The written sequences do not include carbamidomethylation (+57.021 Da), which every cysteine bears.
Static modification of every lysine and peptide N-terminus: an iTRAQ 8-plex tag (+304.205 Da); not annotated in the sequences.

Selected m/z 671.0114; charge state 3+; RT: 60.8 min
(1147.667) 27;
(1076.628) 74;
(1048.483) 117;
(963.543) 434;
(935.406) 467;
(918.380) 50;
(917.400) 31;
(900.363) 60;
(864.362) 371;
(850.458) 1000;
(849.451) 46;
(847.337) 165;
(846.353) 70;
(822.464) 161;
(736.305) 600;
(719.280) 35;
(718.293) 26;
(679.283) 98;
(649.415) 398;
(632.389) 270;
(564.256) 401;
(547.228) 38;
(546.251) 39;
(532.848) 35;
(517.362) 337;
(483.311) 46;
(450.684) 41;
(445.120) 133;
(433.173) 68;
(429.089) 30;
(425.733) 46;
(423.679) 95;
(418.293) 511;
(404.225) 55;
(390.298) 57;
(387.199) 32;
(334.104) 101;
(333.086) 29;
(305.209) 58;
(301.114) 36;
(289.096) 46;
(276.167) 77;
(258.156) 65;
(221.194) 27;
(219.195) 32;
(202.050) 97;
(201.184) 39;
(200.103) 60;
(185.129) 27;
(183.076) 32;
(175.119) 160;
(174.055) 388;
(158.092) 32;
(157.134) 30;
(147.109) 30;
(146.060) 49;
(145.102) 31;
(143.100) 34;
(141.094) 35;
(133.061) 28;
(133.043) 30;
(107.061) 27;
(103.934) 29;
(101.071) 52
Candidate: LVDW[Dioxidation]LLAQGDCQTR (prob. 0.90)
Modifications: dioxidation on W4
Molecular formula: C79[13C]7H139N24[15N]O28S
Error: -1.2 ppm
Bond coverage: 13 of 13
Neutral mass: 2010.012 Da
What each peak is:
imm Q	101.07
imm C(cam)	133.04
internal LA-CO	157.13
y1-NH3	158.09
y1	175.12
internal LA	185.13
internal AQ	200.10
y2-H2O	258.16
y2	276.17
internal CQ	289.10
internal QGD	301.11
tag ion	305.21
internal GDC	333.09
internal DW[Dioxidation]	334.10
y3-NH3	387.20
a1	390.30
y3	404.23
b1	418.29
y7-H2O²⁺	423.68
internal VDW[Dioxidation]	433.17
b2	517.36
y4-H2O	546.25
y4-NH3	547.23
y4	564.26
b3	632.39
y5	679.28
y6-H2O	718.29
y6-NH3	719.28
y6	736.31
a4	822.46
y7-H2O	846.35
y7-NH3	847.34
b4	850.46
y7	864.36
y8-NH3	918.38
y8	935.41
b5	963.54
y9	1048.48
b6	1076.63
b7	1147.67

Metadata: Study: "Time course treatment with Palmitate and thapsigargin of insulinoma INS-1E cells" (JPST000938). The sample analysed here came from Rattus rattus. The sample: material: INS-1E insulinoma cells; strain: INS-1E. The protein sample was treated with trypsin for digestion. Fragmentation by HCD; spectra measured on LTQ Orbitrap Velos.